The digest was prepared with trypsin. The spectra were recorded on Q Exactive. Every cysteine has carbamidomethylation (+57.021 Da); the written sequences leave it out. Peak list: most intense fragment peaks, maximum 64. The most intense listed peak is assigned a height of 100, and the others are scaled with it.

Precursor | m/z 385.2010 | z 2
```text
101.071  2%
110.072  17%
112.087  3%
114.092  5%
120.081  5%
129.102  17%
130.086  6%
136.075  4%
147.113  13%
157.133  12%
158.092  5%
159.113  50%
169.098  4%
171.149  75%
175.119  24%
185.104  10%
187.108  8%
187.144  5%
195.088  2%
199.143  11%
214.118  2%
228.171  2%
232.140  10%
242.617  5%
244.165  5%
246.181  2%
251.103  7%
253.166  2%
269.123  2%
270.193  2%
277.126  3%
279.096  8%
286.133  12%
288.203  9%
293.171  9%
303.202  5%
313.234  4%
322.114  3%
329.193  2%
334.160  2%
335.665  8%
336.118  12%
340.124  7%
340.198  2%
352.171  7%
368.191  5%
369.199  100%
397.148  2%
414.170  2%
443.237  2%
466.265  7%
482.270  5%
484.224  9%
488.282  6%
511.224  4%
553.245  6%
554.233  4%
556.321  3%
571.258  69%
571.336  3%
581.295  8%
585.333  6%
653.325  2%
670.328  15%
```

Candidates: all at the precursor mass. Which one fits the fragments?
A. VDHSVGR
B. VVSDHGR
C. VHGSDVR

The answer is B. Matching b and y ions: 4 for A, 10 for B and 3 for C.

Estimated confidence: 99%
Fragment annotation: 110.072 is immonium H | 112.087 is immonium R-NH3 | 158.092 is y1-NH3 | 159.113 is int. VS-CO | 169.098 is int. VS-H2O | 171.149 is a2 | 175.119 is y1 | 187.108 is int. VS | 195.088 is int. HG | 199.143 is b2 | 232.140 is y2 | 242.617 is y4++ | 277.126 is y5-H2O++ | 286.133 is y5++ | 322.114 is int. SDH-H2O | 335.665 is y6++ | 340.124 is int. SDH | 352.171 is y3-NH3 | 369.199 is y3 | 397.148 is int. SDHG | 484.224 is y4 | 553.245 is y5-H2O | 554.233 is y5-NH3 | 571.258 is y5 | 670.328 is y6